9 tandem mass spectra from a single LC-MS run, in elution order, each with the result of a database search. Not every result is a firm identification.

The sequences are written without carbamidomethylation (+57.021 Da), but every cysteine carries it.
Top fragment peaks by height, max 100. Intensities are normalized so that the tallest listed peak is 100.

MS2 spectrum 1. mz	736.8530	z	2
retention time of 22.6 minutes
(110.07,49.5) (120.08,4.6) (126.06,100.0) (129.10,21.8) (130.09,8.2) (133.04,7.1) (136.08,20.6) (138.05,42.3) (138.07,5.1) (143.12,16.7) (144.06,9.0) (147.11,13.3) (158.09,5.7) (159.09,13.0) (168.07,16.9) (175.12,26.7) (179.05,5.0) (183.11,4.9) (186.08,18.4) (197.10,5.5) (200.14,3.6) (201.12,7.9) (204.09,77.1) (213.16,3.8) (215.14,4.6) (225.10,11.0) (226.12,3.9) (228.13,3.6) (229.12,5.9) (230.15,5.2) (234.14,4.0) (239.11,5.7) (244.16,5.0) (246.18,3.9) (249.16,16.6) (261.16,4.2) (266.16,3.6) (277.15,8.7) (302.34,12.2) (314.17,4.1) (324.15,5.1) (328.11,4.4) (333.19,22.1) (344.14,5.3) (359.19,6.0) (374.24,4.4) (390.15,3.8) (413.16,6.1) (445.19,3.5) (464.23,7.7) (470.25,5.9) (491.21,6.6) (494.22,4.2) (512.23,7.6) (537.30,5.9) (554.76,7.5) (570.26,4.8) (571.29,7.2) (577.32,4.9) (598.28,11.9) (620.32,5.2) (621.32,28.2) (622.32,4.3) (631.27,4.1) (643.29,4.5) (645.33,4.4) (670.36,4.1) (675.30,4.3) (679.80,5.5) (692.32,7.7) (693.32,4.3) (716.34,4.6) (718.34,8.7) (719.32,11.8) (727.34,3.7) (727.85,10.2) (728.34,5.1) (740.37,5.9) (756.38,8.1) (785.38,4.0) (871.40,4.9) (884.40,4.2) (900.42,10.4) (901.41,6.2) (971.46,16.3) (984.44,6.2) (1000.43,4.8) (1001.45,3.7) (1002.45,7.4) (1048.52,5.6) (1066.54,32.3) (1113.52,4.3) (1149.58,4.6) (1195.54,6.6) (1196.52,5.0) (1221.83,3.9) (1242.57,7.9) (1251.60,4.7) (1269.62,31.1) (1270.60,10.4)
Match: IYSHADDVTHWK via the M+1 peak
Probability: 90%
Chemical formula: C67H94N18O20
Calculated monoisotopic mass: 1470.6892 Da
Residues whose order the peaks leave open: none
Annotation: 110.07 immonium H, 129.10 y1-H2O, 130.09 y1-NH3, 136.08 immonium Y, 147.11 y1, 159.09 immonium W, 249.16 a2, 277.15 b2, 333.19 y2, 470.25 y3, 554.76 y9++, 570.26 b10++, 571.29 y4, 598.28 y10++, 670.36 y5, 679.80 y11++, 727.34 prec-H2O++, 727.85 prec-NH3++, 785.38 y6, 900.42 y7, 901.41 b8, 971.46 y8, 984.44 b9-H2O, 1002.45 b9, 1195.54 y10

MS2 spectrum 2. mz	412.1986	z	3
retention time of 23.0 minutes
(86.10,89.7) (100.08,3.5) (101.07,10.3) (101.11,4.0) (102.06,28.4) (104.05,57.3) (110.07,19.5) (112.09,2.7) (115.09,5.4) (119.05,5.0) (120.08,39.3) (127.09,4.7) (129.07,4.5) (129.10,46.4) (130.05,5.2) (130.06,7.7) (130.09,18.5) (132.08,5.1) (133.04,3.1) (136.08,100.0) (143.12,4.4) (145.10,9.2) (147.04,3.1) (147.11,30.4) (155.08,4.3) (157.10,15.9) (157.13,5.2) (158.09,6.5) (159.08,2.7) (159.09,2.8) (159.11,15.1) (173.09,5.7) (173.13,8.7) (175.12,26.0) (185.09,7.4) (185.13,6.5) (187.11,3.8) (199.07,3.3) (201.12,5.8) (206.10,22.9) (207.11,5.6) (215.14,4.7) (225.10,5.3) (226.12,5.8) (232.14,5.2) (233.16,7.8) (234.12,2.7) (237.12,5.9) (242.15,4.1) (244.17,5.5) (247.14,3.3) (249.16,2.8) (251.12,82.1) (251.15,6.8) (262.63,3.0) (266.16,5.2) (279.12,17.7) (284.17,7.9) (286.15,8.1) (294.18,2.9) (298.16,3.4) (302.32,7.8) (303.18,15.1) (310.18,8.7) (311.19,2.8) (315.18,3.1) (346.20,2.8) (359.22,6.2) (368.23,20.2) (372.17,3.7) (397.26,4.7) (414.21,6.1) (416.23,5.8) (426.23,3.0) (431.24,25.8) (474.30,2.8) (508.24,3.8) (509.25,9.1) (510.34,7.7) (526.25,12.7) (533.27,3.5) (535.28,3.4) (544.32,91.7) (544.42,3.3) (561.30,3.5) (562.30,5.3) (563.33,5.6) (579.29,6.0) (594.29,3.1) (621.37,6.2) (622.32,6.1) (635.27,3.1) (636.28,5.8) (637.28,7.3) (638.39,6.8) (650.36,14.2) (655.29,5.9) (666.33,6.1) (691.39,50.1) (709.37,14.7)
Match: KWTYEDTYK via the M+1 peak
Probability: 80%
Annotation: 101.11 a1, 102.06 immonium E, 129.10 y1-H2O, 130.09 y1-NH3, 136.08 immonium Y, 147.11 y1, 158.09 b2++, 159.09 immonium W, 298.16 b2-NH3, 310.18 y2, 315.18 b2, 416.23 b3, 508.24 y4-H2O, 526.25 y4, 579.29 b4, 637.28 y5-H2O, 655.29 y5

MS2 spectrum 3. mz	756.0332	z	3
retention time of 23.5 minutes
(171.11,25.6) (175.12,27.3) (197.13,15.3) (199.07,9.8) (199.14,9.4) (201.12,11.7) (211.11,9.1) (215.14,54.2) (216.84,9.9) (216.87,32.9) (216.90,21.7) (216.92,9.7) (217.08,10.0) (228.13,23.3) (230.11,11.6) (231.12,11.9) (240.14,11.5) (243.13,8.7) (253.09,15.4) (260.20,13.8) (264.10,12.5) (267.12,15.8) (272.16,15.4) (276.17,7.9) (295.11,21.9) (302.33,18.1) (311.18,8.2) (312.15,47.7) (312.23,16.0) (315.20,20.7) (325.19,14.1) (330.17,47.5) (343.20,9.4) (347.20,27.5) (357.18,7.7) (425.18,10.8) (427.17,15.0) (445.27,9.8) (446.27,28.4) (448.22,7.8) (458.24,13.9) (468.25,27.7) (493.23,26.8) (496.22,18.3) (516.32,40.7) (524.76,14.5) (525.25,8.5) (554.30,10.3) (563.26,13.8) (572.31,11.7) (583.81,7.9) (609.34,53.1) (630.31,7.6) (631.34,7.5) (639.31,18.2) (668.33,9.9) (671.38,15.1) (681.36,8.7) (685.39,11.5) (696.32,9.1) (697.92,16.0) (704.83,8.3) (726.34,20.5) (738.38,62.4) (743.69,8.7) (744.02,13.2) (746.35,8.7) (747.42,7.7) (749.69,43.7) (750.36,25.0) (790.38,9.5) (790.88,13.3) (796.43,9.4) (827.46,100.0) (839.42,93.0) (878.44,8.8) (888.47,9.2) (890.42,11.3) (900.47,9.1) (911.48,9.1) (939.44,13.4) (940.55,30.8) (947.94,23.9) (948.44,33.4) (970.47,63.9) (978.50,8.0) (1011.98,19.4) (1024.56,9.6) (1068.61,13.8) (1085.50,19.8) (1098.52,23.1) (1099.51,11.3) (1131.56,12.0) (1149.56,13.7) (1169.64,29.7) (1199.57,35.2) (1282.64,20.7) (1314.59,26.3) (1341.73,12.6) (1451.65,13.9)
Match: ELKDAEKHDTQMTEYVATR via the M+1 peak
Probability: 99%
Chemical formula: C95H153N27O35S
Calculated monoisotopic mass: 2264.0743 Da
From protein: Mitogen-activated protein kinase (QR46_1372, A0A132NX52)
Organism: Giardia duodenalis
Residues whose order the peaks leave open: E1-L2, A5-E6
Annotation: 175.12 y1, 215.14 a2, 243.13 b2, 272.16 internal-VAT, 276.17 y2, 347.20 y3, 446.27 y4, 468.25 b4-H2O, 493.23 internal-TEYV, 524.76 b9-H2O++, 525.25 b9-NH3++, 609.34 y5, 639.31 b11-H2O++, 668.33 b6-H2O, 704.83 b12-H2O++, 726.34 y12++, 738.38 y6, 749.69 prec-H2O+++, 790.38 y13++, 790.88 y13++ isotope, 796.43 b7-H2O, 839.42 y7, 890.42 y15++, 947.94 y16++, 948.44 y16++ isotope, 970.47 y8, 1011.98 y17++, 1098.52 y9, 1149.56 b10-H2O, 1199.57 y10, 1314.59 y11, 1451.65 y12

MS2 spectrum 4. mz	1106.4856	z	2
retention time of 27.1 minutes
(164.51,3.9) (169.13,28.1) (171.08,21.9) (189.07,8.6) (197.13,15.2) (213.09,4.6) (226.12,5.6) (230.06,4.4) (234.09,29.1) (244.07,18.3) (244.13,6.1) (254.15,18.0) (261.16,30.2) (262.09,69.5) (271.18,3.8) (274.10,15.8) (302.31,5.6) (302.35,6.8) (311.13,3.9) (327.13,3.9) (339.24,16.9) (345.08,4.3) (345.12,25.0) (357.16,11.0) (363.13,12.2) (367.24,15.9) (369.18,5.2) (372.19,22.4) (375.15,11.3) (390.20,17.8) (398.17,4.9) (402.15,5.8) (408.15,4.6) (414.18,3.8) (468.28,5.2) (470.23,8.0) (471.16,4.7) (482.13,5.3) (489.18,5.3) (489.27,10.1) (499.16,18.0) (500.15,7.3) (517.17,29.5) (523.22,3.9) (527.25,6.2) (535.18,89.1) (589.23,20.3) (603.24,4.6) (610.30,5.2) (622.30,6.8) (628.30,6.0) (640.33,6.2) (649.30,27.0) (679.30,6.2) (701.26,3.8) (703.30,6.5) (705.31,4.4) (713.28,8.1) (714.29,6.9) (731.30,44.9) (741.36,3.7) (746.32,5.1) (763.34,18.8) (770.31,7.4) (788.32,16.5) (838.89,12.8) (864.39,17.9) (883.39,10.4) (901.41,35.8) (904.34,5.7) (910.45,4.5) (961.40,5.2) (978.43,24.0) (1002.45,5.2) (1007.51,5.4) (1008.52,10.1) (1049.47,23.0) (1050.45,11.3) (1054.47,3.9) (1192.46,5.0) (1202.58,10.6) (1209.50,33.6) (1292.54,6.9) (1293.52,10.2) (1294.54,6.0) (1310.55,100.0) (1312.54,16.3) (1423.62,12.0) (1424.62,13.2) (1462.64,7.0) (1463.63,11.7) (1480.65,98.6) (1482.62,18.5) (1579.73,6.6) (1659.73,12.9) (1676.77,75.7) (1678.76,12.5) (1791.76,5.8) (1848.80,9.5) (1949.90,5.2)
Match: CTTGDPVGITCANTNCVENK via the M+1 peak
Probability: 99%
Chemical formula: C86H143N27O35S3
Calculated monoisotopic mass: 2209.9402 Da
Residues whose order the peaks leave open: C1-T2, G4-D5, N19-K20
Annotation: 169.13 internal-PV-CO, 197.13 internal-PV, 213.09 internal-DP, 234.09 a2, 244.07 b2-H2O, 244.13 y2-NH3, 254.15 internal-PVG, 261.16 y2, 262.09 b2, 274.10 internal-TGD, 345.12 b3-H2O, 363.13 b3, 367.24 internal-PVGI, 369.18 internal-GDPV, 372.19 y3-H2O, 375.15 internal-TTGD, 390.20 y3, 402.15 b4-H2O, 468.28 internal-PVGIT, 489.27 y4, 517.17 b5-H2O, 535.18 b5, 649.30 y5, 703.30 y12-H2O++, 731.30 b7, 746.32 y6-NH3, 763.34 y6, 770.31 b8-H2O, 788.32 b8, 838.89 y15++, 864.39 y7, 883.39 b9-H2O, 901.41 b9, 961.40 y8-NH3, 978.43 y8, 1002.45 b10, 1049.47 y9, 1192.46 y10-NH3, 1209.50 y10, 1292.54 y11-H2O, 1293.52 y11-NH3, 1310.55 y11, 1423.62 y12, 1424.62 y12 isotope, 1462.64 y13-H2O, 1463.63 y13-NH3, 1480.65 y13, 1579.73 y14, 1659.73 y15-NH3, 1676.77 y15, 1848.80 y17, 1949.90 y18

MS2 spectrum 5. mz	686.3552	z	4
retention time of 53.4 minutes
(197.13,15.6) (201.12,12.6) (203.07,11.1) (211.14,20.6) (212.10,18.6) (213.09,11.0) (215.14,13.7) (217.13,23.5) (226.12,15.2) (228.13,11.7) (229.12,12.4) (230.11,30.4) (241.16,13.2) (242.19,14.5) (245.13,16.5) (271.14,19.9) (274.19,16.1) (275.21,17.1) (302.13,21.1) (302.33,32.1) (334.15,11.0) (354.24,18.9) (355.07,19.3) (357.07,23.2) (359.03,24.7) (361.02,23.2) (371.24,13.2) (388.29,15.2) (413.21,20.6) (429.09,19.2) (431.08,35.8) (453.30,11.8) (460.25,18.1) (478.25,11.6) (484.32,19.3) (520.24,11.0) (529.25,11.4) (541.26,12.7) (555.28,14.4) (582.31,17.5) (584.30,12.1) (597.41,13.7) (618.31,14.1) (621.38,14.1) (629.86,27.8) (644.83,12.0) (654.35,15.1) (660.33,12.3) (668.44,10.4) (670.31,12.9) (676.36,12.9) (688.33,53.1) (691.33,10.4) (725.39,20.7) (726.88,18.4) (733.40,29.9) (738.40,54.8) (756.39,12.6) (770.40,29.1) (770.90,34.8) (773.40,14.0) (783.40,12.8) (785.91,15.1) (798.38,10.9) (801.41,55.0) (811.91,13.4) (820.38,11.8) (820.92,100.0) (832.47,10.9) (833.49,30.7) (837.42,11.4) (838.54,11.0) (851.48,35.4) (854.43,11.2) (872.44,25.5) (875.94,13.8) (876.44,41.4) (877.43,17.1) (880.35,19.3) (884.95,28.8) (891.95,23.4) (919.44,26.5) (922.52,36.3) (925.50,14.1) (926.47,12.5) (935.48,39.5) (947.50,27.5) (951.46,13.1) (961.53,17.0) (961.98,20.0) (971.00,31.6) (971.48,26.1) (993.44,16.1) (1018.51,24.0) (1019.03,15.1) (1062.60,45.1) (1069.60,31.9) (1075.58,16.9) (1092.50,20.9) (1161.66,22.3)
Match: FPSVEGALATQTSTFEKDVSEELKK via the M+1 peak
Probability: 99%
Chemical formula: C121H193N29O43
Calculated monoisotopic mass: 2740.3807 Da
Residues whose order the peaks leave open: F1-P2, S3-A7, F15-E16, S20-E22
Annotation: 217.13 a2, 245.13 b2, 275.21 y2, 302.13 internal-DVS, 388.29 y3, 520.24 internal-FEKD, 541.26 internal-PSVEGA, 670.31 b7-H2O, 676.36 y11++, 688.33 b7, 726.88 y12++, 733.40 y6, 770.40 y13++, 770.90 y13++ isotope, 783.40 b8-H2O, 801.41 b8, 811.91 y14-H2O++, 820.92 y14++, 832.47 y7, 854.43 b9-H2O, 872.44 b9, 875.94 y15-H2O++, 876.44 y15-NH3++, 884.95 y15++, 926.47 y16-H2O++, 935.48 y16++, 947.50 y8, 961.98 y17-H2O++, 971.00 y17++, 1019.03 y18-NH3++, 1075.58 y9

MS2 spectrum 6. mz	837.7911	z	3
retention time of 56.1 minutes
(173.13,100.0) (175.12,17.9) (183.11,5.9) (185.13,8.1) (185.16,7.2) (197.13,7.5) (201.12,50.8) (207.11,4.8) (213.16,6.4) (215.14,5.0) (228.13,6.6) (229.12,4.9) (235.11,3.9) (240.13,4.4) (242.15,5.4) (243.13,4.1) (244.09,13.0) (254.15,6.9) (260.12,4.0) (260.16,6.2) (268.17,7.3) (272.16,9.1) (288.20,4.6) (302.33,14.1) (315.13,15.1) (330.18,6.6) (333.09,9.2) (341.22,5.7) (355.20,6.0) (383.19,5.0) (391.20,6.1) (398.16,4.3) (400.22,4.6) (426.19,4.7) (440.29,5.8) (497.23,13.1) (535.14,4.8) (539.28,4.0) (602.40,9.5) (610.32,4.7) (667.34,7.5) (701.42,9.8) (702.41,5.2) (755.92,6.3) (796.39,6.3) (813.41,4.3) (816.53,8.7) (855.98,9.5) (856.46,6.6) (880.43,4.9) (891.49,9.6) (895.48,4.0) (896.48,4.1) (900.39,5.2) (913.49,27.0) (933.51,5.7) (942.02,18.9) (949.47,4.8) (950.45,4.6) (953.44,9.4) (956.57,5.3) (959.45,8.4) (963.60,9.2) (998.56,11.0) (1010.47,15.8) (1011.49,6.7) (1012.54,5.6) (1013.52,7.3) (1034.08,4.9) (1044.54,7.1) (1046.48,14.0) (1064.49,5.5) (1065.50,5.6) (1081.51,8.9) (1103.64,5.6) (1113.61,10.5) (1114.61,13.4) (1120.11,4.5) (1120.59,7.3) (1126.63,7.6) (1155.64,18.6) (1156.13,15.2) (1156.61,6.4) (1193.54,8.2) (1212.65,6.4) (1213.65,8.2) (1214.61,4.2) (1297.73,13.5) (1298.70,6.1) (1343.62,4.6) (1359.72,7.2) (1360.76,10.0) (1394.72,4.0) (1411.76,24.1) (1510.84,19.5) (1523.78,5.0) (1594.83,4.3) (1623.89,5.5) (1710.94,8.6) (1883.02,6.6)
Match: TVAGDAITASIVNGNYFTLSVLRK via the M+1 peak
Probability: 99%
Chemical formula: C112H184N30O35
Calculated monoisotopic mass: 2509.3540 Da
Residues whose order the peaks leave open: T1-V2, G4-D5, G14-Y16, T18-L19, S20-K24
Annotation: 173.13 a2, 183.11 b2-H2O, 185.13 internal-AI, 185.16 internal-IV-CO, 197.13 internal-IT-H2O, 201.12 b2, 213.16 internal-IV, 215.14 internal-IT, 228.13 internal-VAG, 244.09 internal-AGD, 254.15 b3-H2O, 260.12 internal-TAS, 272.16 b3, 315.13 internal-AGDA, 497.23 b6-H2O, 602.40 y5, 610.32 b7-H2O, 755.92 y13++, 816.53 y7, 855.98 y15++, 891.49 y16++, 933.51 y17-NH3++, 942.02 y17++, 963.60 y8, 998.56 y18++, 1034.08 y19++, 1120.11 y21++, 1155.64 y22++, 1213.65 b13, 1297.73 y11, 1394.72 y12-NH3, 1411.76 y12, 1510.84 y13, 1623.89 y14, 1710.94 y15, 1883.02 y17

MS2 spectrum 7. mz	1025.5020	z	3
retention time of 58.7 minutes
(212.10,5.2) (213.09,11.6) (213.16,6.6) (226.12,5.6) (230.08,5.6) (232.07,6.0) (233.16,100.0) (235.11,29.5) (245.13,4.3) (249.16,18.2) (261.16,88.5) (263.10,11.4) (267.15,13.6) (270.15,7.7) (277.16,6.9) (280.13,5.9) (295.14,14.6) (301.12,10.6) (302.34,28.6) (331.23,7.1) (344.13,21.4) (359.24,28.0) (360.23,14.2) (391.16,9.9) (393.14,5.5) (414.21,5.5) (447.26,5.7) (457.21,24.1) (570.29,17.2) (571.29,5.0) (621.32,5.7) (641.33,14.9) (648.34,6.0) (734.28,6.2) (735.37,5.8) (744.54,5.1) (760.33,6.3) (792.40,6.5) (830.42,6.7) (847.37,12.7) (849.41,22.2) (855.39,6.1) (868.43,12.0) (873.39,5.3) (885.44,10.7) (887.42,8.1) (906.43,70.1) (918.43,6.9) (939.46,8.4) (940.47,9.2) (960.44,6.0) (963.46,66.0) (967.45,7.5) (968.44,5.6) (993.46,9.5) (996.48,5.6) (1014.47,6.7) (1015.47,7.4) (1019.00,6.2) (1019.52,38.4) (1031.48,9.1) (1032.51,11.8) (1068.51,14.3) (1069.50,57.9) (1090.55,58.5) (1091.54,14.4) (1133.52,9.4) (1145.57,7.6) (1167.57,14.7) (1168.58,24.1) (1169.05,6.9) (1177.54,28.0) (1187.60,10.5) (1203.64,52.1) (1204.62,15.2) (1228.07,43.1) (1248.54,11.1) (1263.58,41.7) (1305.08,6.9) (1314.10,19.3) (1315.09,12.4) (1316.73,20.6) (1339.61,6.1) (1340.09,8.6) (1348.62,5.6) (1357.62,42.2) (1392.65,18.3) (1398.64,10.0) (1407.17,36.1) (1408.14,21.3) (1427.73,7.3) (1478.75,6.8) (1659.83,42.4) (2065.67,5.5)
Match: FIVSTATSEPDYRVDSCIFTYFDLAR via the M+1 peak
Probability: 90%
Chemical formula: C139H205N33O44S
Calculated monoisotopic mass: 3072.4539 Da
Residues whose order the peaks leave open: F1-I2, S8-E9, P10-D11, Y12-D15, S16-I18, T20-D23, L24-R26
Annotation: 213.09 internal-PD, 213.16 internal-IV, 233.16 a2, 235.11 internal-FD-CO, 261.16 b2, 263.10 internal-FD, 359.24 y3, 360.23 b3, 447.26 b4, 868.43 y7-NH3, 885.44 y7, 963.46 y15++, 1032.51 y8, 1069.50 y17++, 1177.54 y19++, 1228.07 y20++, 1263.58 y21++, 1305.08 y22-H2O++, 1314.10 y22++, 1348.62 y23-H2O++, 1357.62 y23++, 1392.65 y11, 1398.64 y24-NH3++, 1407.17 y24++

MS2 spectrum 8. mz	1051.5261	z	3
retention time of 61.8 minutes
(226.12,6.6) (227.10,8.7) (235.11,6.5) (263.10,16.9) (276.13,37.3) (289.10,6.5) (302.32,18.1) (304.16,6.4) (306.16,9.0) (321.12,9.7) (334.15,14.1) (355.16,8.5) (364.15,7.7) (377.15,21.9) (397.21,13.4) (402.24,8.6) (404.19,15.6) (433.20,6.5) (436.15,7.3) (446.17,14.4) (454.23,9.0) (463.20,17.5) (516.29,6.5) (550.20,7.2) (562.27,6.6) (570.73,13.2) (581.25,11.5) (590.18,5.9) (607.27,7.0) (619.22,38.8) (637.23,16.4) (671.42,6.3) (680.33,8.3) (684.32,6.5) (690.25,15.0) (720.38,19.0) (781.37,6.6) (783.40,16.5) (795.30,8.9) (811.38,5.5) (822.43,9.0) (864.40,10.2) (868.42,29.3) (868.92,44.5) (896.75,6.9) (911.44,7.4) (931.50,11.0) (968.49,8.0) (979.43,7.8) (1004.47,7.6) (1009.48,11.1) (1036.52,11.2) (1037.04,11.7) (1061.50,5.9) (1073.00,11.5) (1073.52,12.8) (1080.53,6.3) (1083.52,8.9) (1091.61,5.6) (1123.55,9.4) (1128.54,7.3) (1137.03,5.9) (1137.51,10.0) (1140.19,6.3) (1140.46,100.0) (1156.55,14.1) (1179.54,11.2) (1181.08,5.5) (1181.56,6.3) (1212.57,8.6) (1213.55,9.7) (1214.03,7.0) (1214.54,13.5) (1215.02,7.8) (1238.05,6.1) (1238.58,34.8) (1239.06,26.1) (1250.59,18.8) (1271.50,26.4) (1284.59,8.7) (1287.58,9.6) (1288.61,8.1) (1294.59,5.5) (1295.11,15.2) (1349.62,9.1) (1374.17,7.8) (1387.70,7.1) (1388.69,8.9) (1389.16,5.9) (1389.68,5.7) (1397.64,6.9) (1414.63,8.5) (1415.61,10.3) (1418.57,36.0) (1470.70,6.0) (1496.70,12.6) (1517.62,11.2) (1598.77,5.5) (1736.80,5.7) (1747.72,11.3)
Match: FQQPIADISVLNDNVFVASLDGSLHYCK via the M+2 peak
Probability: 85%
Chemical formula: C141H216N36O44S
Calculated monoisotopic mass: 3149.5492 Da
Residues whose order the peaks leave open: F1-Q2, P4-V15, S19-L20, G22-L24, H25-K28
Annotation: 276.13 b2, 404.19 b3, 607.27 y4, 864.40 y7, 979.43 y8, 1179.54 y10, 1250.59 y11, 1349.62 y12, 1374.17 y25++, 1496.70 y13

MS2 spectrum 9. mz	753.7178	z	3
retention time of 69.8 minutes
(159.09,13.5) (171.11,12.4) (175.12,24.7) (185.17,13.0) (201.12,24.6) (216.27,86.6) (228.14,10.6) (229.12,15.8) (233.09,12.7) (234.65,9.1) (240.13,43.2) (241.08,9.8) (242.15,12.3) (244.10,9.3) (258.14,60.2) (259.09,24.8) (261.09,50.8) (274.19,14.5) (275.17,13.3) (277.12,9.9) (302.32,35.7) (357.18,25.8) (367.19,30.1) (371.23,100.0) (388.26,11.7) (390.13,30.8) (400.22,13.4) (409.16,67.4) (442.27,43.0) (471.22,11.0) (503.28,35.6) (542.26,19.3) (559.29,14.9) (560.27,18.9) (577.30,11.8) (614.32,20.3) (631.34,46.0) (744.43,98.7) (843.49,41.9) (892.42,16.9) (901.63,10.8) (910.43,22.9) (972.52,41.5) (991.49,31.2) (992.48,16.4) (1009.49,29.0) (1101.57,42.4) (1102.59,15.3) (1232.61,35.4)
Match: QYITAFEGVM(+15.99)EEVIQDLQK via the M+2 peak
Probability: 90%
Chemical formula: C100H157N23O34S
Calculated monoisotopic mass: 2256.0984 Da
From protein: Putative Spindle pole body protein (QR46_4759, A0A132NMH6)
Organism: Giardia duodenalis
Residues whose order the peaks leave open: Q1-A5, F6-G8, Q18-K19
Annotation: 201.12 internal-EV-CO, 229.12 internal-EV, 241.08 internal-EE-H2O, 242.15 internal-IQ, 258.14 y2-NH3, 259.09 internal-EE, 275.17 y2, 277.12 internal-FE, 357.18 internal-IQD, 371.23 y3-NH3, 388.26 y3, 503.28 y4, 559.29 b5-H2O, 560.27 b5-NH3, 577.30 b5, 614.32 y5-NH3, 631.34 y5, 744.43 y6, 843.49 y7, 892.42 b8-H2O, 910.43 b8, 972.52 y8, 991.49 b9-H2O, 992.48 b9-NH3, 1009.49 b9, 1101.57 y9

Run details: Derived from Giardia duodenalis assemblage B. Conditions of this sample: strain: WBC6; material: trophozoites; genotype: wild type (untransfected); medium: modified TYI-S-33. The digest was prepared with trypsin. The instrument in this experiment was Q Exactive HF; ions were fragmented by HCD.